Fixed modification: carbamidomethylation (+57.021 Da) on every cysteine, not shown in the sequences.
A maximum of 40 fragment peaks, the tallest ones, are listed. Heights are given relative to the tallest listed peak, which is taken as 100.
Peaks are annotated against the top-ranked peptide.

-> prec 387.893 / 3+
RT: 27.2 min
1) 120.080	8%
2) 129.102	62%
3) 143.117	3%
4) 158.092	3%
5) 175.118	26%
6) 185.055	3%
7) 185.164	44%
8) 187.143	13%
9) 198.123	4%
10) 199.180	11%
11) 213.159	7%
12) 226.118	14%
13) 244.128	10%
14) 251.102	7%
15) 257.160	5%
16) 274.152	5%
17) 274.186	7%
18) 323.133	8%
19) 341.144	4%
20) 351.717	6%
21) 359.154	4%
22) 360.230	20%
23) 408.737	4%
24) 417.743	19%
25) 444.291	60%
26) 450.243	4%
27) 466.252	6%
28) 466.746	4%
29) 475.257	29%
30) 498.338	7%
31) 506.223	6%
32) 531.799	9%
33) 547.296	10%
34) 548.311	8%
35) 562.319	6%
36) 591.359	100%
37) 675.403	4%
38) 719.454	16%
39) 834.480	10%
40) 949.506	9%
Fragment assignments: y1 at 175.118, y2 at 274.186, y4 at 444.291, y5 at 591.359, y6 at 719.454, y6^2+ at 360.230, y7 at 834.480, y7^2+ at 417.743, y8 at 949.506, y8^2+ at 475.257, y9^2+ at 531.799, b2 at 213.159, y1-NH3 at 158.092, y2-NH3 at 257.160, y6-NH3^2+ at 351.717, y7-H2O^2+ at 408.737, y8-H2O^2+ at 466.252, y8-NH3^2+ at 466.746, a2 at 185.164, int DK at 244.128, int N(deam)DK at 359.154, int N(deam)DKF at 506.223, immonium F at 120.080
Putative IDs:
1) VLN(deam)DKFGIVR | 0.99
Theoretical neutral mass: 1160.6554 Da; Share of listed intensity explained: 70%; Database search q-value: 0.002; Neutral mass: 1160.657 Da

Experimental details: Recorded for this sample: organism: Homo sapiens; material: ancient dental calculus; protein fraction: insoluble (GuHCl). The sample was digested using trypsin.